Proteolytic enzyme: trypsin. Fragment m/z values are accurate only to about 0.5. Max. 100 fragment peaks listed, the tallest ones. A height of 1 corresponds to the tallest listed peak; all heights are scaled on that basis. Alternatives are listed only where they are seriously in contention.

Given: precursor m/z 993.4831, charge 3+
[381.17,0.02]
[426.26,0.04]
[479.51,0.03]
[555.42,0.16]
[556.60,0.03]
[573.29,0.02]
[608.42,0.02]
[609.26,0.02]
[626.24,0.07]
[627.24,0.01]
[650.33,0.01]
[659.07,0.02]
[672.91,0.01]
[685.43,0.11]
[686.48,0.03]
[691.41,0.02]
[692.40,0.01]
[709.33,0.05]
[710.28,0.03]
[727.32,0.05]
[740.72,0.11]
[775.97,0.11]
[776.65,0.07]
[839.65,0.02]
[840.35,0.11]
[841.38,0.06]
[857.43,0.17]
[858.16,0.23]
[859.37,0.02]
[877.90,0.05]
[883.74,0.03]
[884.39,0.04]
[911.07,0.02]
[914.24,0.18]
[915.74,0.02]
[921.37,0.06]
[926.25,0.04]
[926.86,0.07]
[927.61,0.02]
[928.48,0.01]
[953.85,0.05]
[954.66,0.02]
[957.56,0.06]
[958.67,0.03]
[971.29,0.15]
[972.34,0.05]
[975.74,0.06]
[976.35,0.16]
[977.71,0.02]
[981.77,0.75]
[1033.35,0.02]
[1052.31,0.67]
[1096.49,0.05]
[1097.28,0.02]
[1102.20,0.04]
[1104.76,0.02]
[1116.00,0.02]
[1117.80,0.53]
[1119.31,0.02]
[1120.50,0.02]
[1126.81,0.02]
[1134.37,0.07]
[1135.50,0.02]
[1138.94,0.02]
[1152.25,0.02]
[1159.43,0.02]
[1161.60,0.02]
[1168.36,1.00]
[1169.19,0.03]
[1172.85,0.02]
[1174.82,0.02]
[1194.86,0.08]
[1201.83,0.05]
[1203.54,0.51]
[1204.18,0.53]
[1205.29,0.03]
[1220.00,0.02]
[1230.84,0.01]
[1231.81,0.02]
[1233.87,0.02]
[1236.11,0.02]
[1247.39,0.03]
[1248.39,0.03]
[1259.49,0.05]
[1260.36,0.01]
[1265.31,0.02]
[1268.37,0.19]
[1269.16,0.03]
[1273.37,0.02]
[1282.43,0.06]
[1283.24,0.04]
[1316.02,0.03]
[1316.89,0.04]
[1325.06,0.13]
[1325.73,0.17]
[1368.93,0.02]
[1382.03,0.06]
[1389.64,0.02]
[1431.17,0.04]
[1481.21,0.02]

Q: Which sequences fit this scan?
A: ESINEATMLYLYAYDMLGSKPENLGR
Chance of being right: 0.99

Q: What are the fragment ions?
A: b4-18 426.26, b5-18 555.42, b5-18 isotope 556.60, b6-18 626.24, b6-18 isotope 627.24, y6 685.43, y6 isotope 686.48, b7-18 727.32, y13^2 740.72, y14^2 775.97, y15^2 857.43, y16^2 914.24, y9 957.56, y9 isotope 958.67, b9-18 971.29, y18^2 1052.31, y19^2 1117.80, y20^2 1168.36, y11 1201.83, y21^2 1203.54, y22^2 1268.37, y23^2 1325.06